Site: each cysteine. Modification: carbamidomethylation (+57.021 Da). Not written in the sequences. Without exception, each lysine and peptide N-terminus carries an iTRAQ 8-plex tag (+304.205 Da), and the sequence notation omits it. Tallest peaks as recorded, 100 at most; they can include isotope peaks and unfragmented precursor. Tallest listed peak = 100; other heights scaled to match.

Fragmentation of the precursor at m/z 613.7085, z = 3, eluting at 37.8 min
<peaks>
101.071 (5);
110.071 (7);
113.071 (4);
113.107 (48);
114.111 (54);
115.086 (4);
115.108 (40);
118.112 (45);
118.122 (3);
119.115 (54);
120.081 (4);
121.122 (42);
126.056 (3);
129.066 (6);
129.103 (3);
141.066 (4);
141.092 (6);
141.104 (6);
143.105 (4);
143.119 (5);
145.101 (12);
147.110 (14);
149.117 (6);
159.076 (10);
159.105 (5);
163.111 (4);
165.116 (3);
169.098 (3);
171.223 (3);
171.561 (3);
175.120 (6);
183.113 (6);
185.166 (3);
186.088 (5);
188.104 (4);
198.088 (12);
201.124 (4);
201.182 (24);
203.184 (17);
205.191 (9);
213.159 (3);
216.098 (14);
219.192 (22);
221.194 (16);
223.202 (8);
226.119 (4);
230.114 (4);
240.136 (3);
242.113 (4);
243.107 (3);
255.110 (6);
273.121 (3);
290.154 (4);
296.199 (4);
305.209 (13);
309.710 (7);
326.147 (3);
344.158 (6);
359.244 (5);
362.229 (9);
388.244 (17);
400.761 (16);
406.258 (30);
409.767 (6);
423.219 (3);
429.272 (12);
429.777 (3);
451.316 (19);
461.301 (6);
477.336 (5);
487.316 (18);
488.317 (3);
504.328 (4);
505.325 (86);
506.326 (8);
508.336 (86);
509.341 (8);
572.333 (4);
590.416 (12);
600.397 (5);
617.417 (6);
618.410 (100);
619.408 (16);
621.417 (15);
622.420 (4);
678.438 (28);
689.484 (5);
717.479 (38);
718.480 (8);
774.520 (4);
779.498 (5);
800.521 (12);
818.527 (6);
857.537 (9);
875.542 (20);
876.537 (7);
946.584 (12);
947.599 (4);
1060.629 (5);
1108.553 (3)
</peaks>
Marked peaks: int GA-CO at 101.071, tag reporter at 113.107, tag reporter at 114.111, tag reporter at 115.108, tag reporter at 118.112, tag reporter at 118.122, tag reporter at 119.115, tag reporter at 121.122, int GA at 129.066, int TG-H2O at 141.066, int TG at 159.076, int VT-H2O at 183.113, int AN at 186.088, int NT-CO at 188.104, int NT-H2O at 198.088, int VT at 201.124, int VI at 213.159, int NT at 216.098, int TGA at 230.114, int GAN at 243.107, cleaved tag at 305.209, b_1 at 406.258, y_1 at 451.316, a_2 at 477.336, b_2-H2O at 487.316, b_2-H2O iso1 at 488.317, b_2 at 505.325, b_2 iso1 at 506.326, y_2 at 508.336, y_2 iso1 at 509.341, a_3 at 590.416, b_3-H2O at 600.397, b_3 at 618.410, b_3 iso1 at 619.408, y_3 at 621.417, y_3 iso1 at 622.420, y_4 at 678.438, a_4 at 689.484, b_4 at 717.479, b_4 iso1 at 718.480, y_5 at 779.498, b_5-H2O at 800.521, b_5 at 818.527, b_6-H2O at 857.537, b_6 at 875.542, b_7 at 946.584, b_8 at 1060.629
Best hit: TVIVTGANTGIGK
Conf.: 0.99
Modified residues: only the fixed ones; Theoretical neutral mass: 1838.1087 Da; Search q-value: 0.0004; Precursor neutral mass: 1838.104 Da; Order taken from the database: none

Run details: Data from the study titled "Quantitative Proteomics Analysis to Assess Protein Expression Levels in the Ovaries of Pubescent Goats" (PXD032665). The sample derives from Capra hircus. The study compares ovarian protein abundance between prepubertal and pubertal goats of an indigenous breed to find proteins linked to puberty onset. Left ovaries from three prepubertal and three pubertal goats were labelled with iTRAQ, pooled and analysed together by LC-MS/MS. Sample details: strain: Anhui white goat; material: ovary; itraq mix: prepubertal and pubertal ovaries. The proteins had been digested by trypsin. Measurements were performed with Q Exactive HF as the instrument.